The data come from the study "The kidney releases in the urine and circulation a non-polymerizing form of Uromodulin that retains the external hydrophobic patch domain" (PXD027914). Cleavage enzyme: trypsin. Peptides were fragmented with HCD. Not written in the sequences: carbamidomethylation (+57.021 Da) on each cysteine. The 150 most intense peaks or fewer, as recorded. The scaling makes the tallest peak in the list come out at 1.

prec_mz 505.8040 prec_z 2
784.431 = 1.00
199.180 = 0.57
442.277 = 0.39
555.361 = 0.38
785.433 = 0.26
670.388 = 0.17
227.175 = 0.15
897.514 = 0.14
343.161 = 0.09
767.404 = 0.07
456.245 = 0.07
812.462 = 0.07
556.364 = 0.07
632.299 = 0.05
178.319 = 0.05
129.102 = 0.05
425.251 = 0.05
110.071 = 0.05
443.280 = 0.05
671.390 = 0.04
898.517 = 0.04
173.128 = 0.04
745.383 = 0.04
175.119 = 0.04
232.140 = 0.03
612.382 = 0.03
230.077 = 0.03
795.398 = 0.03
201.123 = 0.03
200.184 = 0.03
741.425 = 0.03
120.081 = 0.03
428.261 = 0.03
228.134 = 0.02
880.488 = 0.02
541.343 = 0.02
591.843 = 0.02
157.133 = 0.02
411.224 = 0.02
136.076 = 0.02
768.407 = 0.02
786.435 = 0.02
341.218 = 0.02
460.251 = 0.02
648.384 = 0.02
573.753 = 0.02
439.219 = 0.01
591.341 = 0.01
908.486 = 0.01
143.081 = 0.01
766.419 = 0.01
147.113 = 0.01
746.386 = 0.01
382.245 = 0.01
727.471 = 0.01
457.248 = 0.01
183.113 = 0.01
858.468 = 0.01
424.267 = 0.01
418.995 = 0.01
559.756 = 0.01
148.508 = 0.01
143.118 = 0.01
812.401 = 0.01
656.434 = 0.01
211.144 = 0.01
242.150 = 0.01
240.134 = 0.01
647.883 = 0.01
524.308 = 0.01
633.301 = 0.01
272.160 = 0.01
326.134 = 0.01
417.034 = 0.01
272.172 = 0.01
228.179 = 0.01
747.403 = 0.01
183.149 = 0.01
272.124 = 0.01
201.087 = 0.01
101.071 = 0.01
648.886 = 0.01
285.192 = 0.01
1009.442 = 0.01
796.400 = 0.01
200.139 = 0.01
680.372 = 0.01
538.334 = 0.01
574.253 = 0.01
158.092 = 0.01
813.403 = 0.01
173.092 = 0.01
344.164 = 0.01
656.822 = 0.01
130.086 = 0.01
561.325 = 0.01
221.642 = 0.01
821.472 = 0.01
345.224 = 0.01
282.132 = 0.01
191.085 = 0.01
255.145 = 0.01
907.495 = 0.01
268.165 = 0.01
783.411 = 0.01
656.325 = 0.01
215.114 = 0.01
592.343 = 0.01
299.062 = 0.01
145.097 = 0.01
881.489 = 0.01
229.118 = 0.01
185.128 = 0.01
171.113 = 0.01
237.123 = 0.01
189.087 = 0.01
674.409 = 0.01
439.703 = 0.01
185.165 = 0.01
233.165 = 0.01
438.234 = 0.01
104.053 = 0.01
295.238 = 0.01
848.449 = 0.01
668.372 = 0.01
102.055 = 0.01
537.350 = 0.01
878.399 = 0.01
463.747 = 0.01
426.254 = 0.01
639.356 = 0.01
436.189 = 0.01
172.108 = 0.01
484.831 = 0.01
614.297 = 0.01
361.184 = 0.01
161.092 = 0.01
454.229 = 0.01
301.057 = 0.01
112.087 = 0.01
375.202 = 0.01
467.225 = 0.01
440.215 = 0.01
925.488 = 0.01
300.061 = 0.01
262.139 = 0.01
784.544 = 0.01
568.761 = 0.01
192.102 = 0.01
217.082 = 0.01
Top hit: IINDLPLGR
Match confidence: secure
Chemical formula: C45H79N13O13 | Cleavages seen: 8 of 8 | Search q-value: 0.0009 | Cleavage: one end was not made by the enzyme
Fragment assignments:
175.119 → y1
232.140 → y2
345.224 → y3
442.277 → y4
221.642 → y4++
555.361 → y5
670.388 → y6
784.431 → y7
897.514 → y8
227.175 → b2
341.218 → b3
456.245 → b4
158.092 → y1-NH3
215.114 → y2-NH3
424.267 → y4-H2O
425.251 → y4-NH3
538.334 → y5-NH3
766.419 → y7-H2O
767.404 → y7-NH3
880.488 → y8-NH3
438.234 → b4-H2O
439.219 → b4-NH3
199.180 → a2
143.118 → internal-LG-CO
171.113 → internal-LG
183.149 → internal-LP-CO
200.139 → internal-IN-CO
201.123 → internal-DL-CO
211.144 → internal-LP
228.134 → internal-IN
229.118 → internal-DL
230.077 → internal-ND
268.165 → internal-PLG
343.161 → internal-IND
440.215 → internal-NDLP
112.087 → Imm-R-NH3
200.184 → a2 isotope
228.179 → b2 isotope
344.164 → internal-IND isotope
426.254 → y4-NH3 isotope
443.280 → y4 isotope
457.248 → b4 isotope
556.364 → y5 isotope
671.390 → y6 isotope
768.407 → y7-NH3 isotope
785.433 → y7 isotope
786.435 → y7 2nd isotope
881.489 → y8-NH3 isotope
898.517 → y8 isotope